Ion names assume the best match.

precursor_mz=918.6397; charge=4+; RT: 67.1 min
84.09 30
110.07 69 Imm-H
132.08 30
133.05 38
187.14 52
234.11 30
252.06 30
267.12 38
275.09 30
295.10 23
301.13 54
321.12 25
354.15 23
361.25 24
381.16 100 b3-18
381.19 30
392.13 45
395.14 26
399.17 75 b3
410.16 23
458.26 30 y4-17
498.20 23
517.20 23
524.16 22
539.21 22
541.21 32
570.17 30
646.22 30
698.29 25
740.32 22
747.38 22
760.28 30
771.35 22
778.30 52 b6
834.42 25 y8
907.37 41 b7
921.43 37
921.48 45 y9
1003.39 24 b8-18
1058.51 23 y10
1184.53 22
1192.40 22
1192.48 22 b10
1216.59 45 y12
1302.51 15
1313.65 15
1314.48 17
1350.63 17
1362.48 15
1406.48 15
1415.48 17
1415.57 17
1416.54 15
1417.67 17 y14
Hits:
- NFHYTDENGNGTTINC(+57.02)GGSTNSNGTHSSNGTNTLK (confidence 90%)
PTMs: carbamidomethylation on C16 | Formula: C146H223N49O61S | Precursor error: -7.6 ppm | Matched intensity: 34% | Bond coverage: 9 of 34 | Stretches of unproven order: N1-H3, Y4-D6, N8-N10, G11-N21, S22-N23, G24-T25, S28-K35

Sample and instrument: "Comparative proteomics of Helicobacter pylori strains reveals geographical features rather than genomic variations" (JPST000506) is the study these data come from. The proteins underwent trypsin digestion.